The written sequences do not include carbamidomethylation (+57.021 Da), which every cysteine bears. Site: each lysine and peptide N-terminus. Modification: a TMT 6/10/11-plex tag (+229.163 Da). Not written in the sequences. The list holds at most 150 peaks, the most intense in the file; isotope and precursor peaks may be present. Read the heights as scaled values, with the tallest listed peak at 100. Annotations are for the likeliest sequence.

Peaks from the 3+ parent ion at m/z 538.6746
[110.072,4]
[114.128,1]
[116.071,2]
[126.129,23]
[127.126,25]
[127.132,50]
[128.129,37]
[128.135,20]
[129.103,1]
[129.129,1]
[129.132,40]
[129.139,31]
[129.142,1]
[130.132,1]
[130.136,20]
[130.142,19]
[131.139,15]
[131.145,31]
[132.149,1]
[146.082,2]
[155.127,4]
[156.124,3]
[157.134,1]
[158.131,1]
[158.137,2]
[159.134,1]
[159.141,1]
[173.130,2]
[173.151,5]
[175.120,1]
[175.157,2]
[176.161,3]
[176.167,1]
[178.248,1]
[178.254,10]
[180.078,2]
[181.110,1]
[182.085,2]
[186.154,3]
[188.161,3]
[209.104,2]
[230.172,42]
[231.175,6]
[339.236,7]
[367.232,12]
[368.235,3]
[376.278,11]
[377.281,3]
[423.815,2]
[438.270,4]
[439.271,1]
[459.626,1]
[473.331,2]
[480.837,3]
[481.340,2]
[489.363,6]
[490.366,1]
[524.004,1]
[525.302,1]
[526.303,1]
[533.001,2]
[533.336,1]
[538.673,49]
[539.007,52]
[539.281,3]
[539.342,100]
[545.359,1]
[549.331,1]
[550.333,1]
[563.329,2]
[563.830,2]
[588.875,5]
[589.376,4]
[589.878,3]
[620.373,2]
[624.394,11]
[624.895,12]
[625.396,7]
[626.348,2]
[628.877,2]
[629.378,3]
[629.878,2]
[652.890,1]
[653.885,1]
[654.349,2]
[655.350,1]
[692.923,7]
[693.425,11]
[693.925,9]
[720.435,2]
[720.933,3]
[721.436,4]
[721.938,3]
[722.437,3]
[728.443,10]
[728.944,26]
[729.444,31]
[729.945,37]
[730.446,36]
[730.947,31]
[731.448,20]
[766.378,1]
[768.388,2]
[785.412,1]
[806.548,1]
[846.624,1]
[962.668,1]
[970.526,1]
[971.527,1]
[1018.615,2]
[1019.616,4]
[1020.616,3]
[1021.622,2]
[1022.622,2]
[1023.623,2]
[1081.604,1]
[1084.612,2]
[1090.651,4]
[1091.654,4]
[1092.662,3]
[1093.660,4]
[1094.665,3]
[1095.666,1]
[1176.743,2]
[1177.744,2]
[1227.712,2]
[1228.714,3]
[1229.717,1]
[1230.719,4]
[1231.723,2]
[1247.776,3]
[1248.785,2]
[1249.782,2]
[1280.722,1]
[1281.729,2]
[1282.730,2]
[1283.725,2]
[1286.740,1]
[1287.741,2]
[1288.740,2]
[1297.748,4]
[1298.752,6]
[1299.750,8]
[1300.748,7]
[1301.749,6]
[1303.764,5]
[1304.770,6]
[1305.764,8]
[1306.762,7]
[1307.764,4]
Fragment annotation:
376.278	y1 +K
489.363	y2 +L
846.624	y3 +K
423.815	y3(2+)
480.837	y4(2+) +N
545.359	y5(2+) +E
1176.743	y6 +S
588.875	y6(2+)
1247.776	y7 +A
624.394	y7(2+)
367.232	b1 +H
438.270	b2 +A
525.302	b3 +S
654.349	b4 +E
768.388	b5 +N
563.329	b6(2+) +K
339.236	a1
626.348	a4
533.001	precursor-NH3(3+)
538.673	precursor(3+)
110.072	H immonium
230.172	whole tag
126.129	reporter
127.126	reporter
127.132	reporter
128.129	reporter
128.135	reporter
129.129	reporter
129.132	reporter
129.139	reporter
129.142	reporter
130.132	reporter
130.136	reporter
130.142	reporter
131.139	reporter
131.145	reporter
132.149	reporter iso1
231.175	whole tag iso1
368.235	b1 iso1
377.281	y1 iso1
439.271	b2 iso1
481.340	y4(2+) iso1
490.366	y2 iso1
533.336	precursor-NH3(3+) iso1
539.007	precursor(3+) iso1
539.342	precursor(3+) iso2
563.830	b6(2+) iso1
589.376	y6(2+) iso1
589.878	y6(2+) iso2
624.895	y7(2+) iso1
625.396	y7(2+) iso2
655.350	b4 iso1
1177.744	y6 iso1
1248.785	y7 iso1
1249.782	y7 iso2
Possible sequences:
- HASENKLK (secure)
Modified residues: only the fixed ones | Molecular formula: C63[13C]12H127N16[15N]3O19 | Theoretical neutral mass: 1612.9869 Da | Precursor error: +9.3 ppm | Bonds covered: 7 of 7 | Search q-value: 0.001 | From protein: Glyceraldehyde-3-phosphate dehydrogenase (Dhaf_2781, B8FX86)

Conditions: The sample originates from Desulfitobacterium hafniense DCB-2. Conditions of this sample: strain: DCB-2; material: cells; extract: OFF-Gel peptide fraction; fraction: 11. Digestion enzyme: trypsin. Acquired on Orbitrap Fusion Lumos with HCD.